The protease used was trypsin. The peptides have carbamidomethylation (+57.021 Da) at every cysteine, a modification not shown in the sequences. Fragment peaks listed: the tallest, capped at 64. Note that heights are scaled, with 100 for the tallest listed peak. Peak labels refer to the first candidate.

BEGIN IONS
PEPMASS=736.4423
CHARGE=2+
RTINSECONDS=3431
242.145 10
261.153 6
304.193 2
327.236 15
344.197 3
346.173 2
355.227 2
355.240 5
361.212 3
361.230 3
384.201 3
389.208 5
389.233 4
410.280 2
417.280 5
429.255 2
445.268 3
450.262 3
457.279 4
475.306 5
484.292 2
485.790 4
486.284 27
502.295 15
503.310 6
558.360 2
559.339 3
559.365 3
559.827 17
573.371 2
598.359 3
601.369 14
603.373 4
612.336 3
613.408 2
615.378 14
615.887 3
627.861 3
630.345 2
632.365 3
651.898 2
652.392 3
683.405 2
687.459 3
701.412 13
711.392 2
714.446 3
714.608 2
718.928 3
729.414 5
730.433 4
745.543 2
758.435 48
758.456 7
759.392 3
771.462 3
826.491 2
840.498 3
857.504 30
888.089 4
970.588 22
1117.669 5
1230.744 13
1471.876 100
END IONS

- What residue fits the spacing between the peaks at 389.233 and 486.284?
  Observed 97.051, residue mass 97.053, matched to proline (P).

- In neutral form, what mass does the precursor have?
  A neutral mass of 1470.870 Da follows from (m/z − 1.00728) × 2.

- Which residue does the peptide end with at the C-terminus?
  Lysine, written K.

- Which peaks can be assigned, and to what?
  242.15 (b3); 327.24 (a4); 355.24 (b4); 389.23 (y3); 429.26 (y8²⁺); 484.29 (b5-H2O); 485.79 (y9²⁺); 486.28 (y4); 502.30 (b5); 559.34 (y10²⁺); 615.38 (b6); 615.89 (y11²⁺); 683.41 (y6-H2O); 701.41 (y6); 714.45 (b7); 758.44 (y7); 771.46 (b8); 840.50 (b9-H2O); 857.50 (y8); 970.59 (y9); 1117.67 (y10); 1230.74 (y11); 1471.88 (precursor)

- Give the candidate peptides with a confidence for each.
  GLALFIVGSKPLEK
Probability: 99%